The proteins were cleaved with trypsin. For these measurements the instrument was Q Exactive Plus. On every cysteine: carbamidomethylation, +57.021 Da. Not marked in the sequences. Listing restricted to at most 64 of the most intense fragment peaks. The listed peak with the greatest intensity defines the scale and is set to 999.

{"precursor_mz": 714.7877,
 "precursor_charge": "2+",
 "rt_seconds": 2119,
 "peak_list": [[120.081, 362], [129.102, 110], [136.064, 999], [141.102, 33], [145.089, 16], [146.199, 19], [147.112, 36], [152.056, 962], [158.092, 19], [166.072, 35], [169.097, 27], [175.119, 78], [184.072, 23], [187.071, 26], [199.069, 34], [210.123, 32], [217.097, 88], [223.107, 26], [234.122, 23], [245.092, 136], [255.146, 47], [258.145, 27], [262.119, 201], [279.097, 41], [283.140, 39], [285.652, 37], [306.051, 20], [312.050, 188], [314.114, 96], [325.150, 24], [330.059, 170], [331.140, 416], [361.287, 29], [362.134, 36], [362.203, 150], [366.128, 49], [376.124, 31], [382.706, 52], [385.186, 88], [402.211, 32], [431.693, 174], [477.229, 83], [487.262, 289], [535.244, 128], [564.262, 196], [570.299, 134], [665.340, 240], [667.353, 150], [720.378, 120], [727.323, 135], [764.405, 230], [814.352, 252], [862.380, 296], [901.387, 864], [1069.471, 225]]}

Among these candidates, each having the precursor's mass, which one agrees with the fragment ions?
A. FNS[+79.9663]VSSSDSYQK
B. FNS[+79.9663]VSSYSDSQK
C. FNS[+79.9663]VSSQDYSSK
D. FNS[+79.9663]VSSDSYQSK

Answer: B, FNS[+79.9663]VSSYSDSQK. b and y ions matched: 5 for A, 8 for B, 5 for C and 6 for D.

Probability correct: 99%
Peak labels: {"901.387": "y8", "331.140": "b3-H3PO4", "120.081": "F immonium", "814.352": "y7", "1069.471": "y10-H3PO4", "262.119": "b2", "564.262": "y5", "362.203": "y3", "245.092": "b2-NH3", "727.323": "y6", "535.244": "y10-H3PO4^2+", "129.102": "y1-H2O", "477.229": "y4", "366.128": "YSD internal", "147.112": "y1", "258.145": "y2-NH3", "234.122": "a2"}